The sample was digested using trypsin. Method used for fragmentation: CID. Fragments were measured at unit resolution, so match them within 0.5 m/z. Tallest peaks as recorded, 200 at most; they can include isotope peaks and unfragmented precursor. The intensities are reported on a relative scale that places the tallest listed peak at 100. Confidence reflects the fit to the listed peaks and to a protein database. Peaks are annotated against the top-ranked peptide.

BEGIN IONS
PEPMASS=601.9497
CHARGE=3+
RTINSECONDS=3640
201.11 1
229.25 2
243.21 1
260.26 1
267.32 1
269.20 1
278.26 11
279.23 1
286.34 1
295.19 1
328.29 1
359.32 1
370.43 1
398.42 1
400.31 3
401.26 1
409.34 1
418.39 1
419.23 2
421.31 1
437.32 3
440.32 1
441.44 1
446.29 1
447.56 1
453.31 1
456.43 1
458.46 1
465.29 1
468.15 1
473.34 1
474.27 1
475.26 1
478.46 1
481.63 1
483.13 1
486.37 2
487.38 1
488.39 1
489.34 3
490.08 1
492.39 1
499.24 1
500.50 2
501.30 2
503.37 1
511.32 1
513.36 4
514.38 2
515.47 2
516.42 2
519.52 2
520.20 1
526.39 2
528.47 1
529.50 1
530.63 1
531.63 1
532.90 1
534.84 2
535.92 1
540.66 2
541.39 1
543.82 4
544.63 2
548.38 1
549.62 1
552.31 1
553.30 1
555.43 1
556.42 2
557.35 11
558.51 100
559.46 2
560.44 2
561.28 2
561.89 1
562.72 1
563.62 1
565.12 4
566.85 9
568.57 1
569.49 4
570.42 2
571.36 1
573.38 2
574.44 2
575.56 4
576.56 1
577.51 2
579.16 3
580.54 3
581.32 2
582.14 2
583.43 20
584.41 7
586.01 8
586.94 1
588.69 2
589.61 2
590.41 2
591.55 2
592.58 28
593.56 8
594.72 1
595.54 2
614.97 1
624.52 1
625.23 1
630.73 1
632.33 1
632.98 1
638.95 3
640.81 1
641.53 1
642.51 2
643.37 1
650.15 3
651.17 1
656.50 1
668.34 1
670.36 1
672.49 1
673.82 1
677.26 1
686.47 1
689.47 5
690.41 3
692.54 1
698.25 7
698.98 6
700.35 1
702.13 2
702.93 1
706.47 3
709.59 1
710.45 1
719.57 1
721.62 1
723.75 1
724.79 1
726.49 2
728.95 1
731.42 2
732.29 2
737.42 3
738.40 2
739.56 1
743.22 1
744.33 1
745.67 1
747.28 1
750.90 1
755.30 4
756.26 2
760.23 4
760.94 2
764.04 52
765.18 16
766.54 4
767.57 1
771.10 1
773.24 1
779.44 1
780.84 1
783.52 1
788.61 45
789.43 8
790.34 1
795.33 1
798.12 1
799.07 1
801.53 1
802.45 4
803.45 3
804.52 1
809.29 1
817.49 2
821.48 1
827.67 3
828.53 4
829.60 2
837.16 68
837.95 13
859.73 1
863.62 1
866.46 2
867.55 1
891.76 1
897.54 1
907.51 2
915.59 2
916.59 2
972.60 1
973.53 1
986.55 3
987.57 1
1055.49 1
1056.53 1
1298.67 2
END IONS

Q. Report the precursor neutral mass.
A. It is 1802.827 Da, since (m/z − 1.00728) × 3 gives that value.

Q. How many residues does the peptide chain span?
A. It contains 17 residues.

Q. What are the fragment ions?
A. 278.26: y2 +MK, 638.95: y11++, 731.42: y13++ +GQ, 788.61: y15++ +GG, 837.16: y16++ +P, 558.51: y16+++, 400.31: b5, 706.47: b14++, 764.04: b15++ +D, 401.26: b5 isotope

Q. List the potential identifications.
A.
1) MPGGGQSPDREVSLDMK 99%

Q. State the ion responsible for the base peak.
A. m/z 558.51 is assigned as y16+++, that is, the last 16 residues (PGGGQSPDREVSLDMK), charge 3+.

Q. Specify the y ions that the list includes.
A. y2, y11, y13, y15 and y16.